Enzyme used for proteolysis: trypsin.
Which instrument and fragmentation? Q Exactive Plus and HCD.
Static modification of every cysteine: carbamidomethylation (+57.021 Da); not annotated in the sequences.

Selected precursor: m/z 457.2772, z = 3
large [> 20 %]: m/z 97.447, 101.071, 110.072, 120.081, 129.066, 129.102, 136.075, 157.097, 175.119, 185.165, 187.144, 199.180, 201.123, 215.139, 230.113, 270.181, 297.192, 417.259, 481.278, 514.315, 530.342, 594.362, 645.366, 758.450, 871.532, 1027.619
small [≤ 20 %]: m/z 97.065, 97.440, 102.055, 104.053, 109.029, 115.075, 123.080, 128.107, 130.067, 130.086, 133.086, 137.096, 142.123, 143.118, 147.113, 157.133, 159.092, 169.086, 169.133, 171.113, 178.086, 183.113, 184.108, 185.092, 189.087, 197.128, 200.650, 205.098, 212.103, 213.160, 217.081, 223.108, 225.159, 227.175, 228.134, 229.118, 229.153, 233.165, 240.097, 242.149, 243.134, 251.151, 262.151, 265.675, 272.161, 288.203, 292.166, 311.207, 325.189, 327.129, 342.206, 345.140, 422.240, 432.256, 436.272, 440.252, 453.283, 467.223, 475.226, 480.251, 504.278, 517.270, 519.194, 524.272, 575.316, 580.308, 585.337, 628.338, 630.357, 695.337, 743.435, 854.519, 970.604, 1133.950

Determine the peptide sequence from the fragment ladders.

Converting the precursor at m/z 457.2772 (3+) to neutral mass gives 1368.810 Da.

Beginning at water plus a proton (19.018), read the y ions from the C-terminus:
y1 147.113: +128.095 = K
y3 417.259: +270.146 = possibly N + R (order not shown)
y4 530.342: +113.083 = L/I
y5 645.366: +115.024 = D
y6 758.450: +113.084 = L/I
y7 871.532: +113.082 = L/I
y8 970.604: +99.072 = V
y9 1027.619: +57.015 = G
Subtracting the last y ion from MH+: 342.20 = possibly R + W (order not shown)

b series from the N-terminal end, starting value H+ (1.007):
b 129.066: +128.059 = possibly Q, or A + G (order not shown)
b 230.113: +101.047 = T

Joining the ladders at b 230.113 and y 1027.619: 113.09 = L/I

These singly charged ions give only part of the sequence: (128.059 Da)TLGVLLDL(270.146 Da)K. Each L may be isoleucine.

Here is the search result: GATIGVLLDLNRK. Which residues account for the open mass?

GA weighs 128.059, for the gap of 128.059.
NR weighs 270.144, for the gap of 270.146.
Its calculated mass is 1368.809 Da, and the precursor gives 1368.810.

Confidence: 0.99
Interpreted peaks: 147.113 y1; 417.259 y3; 530.342 y4; 265.675 y4^2; 645.366 y5; 758.450 y6; 871.532 y7; 436.272 y7^2; 970.604 y8; 1027.619 y9; 514.315 y9^2; 129.066 b2; 230.113 b3; 129.102 y1-H2O; 130.086 y1-NH3; 628.338 y5-NH3; 212.103 b3-H2O; 325.189 b4-H2O; 481.278 b6-H2O; 594.362 b7-H2O; 101.071 a2; 270.181 IGV internal; 272.161 TIG internal